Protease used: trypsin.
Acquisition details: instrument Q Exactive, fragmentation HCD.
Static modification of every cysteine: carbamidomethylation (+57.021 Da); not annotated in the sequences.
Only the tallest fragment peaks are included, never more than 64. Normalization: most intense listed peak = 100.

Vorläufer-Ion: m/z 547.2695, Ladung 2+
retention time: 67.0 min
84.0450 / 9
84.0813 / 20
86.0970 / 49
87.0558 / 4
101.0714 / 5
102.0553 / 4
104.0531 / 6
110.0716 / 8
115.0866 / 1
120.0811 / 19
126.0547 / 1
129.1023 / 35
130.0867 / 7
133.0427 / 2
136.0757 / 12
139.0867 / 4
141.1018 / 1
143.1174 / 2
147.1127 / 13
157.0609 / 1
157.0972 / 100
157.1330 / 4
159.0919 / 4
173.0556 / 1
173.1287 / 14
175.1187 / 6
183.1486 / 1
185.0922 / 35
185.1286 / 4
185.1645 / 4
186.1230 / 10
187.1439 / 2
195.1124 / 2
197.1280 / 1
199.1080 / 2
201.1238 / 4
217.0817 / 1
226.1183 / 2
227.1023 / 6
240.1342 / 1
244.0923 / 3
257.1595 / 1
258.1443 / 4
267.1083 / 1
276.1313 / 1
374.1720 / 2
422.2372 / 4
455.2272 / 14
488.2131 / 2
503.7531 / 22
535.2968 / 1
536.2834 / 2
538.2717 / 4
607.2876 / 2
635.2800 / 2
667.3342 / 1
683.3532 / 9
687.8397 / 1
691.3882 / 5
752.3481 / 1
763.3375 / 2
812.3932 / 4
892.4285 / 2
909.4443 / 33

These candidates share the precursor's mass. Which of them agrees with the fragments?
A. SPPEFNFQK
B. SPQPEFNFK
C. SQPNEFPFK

Chosen: A (SPPEFNFQK).

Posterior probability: 0.99
Annotation:
mz,ion
147.1127,y_1
422.2372,y_3
536.2834,y_4
683.3532,y_5
812.3932,y_6
909.4443,y_7
455.2272,y_7++
503.7531,y_8++
185.0922,b_2
129.1023,y_1-H2O
130.0867,y_1-NH3
257.1595,y_2-H2O
258.1443,y_2-NH3
157.0972,a_2
195.1124,internal PP
199.1080,internal PE-CO
227.1023,internal PE
374.1720,internal PEF
488.2131,internal PEFN
635.2800,internal PEFNF
763.3375,internal PEFNFQ
84.0450,E-H2O immonium
84.0813,K-NH3 immonium
87.0558,N immonium
101.0714,Q immonium
102.0553,E immonium
120.0811,F immonium